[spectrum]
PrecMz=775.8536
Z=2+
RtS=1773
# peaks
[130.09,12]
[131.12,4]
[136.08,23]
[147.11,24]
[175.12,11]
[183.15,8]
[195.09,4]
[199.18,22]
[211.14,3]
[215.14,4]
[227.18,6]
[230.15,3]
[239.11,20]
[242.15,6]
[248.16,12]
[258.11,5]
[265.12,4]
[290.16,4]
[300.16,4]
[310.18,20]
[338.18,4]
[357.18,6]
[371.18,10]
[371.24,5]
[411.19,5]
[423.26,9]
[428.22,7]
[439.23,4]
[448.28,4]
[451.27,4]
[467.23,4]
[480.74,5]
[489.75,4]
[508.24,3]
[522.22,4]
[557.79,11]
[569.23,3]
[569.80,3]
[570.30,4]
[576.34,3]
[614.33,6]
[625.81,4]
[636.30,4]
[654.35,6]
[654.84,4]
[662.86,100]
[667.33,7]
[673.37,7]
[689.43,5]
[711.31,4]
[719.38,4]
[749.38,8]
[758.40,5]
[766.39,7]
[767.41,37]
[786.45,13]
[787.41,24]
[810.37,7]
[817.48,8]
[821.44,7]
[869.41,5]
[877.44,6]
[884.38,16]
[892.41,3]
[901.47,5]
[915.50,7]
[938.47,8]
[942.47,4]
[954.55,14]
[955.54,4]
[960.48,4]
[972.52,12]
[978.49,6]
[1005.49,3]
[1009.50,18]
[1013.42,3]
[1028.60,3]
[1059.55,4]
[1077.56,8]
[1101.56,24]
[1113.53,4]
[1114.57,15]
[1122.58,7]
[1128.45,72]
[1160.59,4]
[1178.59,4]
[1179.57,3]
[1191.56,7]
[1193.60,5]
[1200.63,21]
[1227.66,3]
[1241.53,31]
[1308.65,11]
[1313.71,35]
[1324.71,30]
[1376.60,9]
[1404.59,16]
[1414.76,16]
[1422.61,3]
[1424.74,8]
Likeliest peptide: (-17.03)-QEGDRLSDEDLYK
Certainty: confident
Modified residues: cyclisation to pyroglutamate on the N-terminus
Calculated monoisotopic mass: 1549.6896 Da
Mass error: +1.9 ppm
Bond coverage: 8 of 12
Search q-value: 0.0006
Protein match: Dedicator of cytokinesis protein 7 (DOCK7, Q96N67)
Position in protein: 475-487
Taxon: Homo sapiens
Order taken from the database: Q1-D4, S7-D8
Peak annotations: [(147.11, "y1"), (310.18, "y2"), (423.26, "y3"), (667.33, "y5"), (869.41, "y7"), (569.80, "y9 2+"), (569.23, "b5"), (884.38, "b8"), (1013.42, "b9"), (1128.45, "b10"), (1241.53, "b11"), (1404.59, "b12"), (130.09, "y1-NH3"), (1376.60, "a12"), (136.08, "Imm-Y"), (570.30, "y9 2+ isotope")]

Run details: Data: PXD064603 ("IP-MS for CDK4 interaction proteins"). Organism of origin: Homo sapiens. Sample details: strain: HEK-293T; material: cells; genotype: Flag empty vector; treatment: anti-Flag immunoprecipitation; time: 48 h after transfection; extract: Flag M2-agarose pull-down, SDS-PAGE. Protease for the digest: trypsin. Instrument: Orbitrap Fusion Lumos; fragmentation: HCD.